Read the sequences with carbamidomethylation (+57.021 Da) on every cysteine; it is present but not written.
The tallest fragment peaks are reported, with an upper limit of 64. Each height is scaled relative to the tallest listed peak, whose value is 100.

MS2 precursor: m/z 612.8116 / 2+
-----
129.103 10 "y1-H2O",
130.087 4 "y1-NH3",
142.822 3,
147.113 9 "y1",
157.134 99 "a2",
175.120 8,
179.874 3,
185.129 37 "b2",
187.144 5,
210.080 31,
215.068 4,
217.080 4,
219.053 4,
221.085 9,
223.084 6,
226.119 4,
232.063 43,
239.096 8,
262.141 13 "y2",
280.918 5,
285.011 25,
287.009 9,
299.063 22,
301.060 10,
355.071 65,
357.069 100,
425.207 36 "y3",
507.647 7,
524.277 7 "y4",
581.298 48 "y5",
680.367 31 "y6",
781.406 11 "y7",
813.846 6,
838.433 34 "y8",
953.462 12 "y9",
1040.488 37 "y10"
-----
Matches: {"ALSN(deam)GTVGVYDK": "99%"}
Modifications: deamidation on N4
Theoretical neutral mass: 1223.6034 Da
Protein match: BBSome complex member BBS2 (BBS2, Q9BXC9)
Protein positions: 220-231
Species: Homo sapiens
Neutral mass: 1223.609 Da

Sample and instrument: The sample material stems from Homo sapiens. Precursor fragmentation: HCD.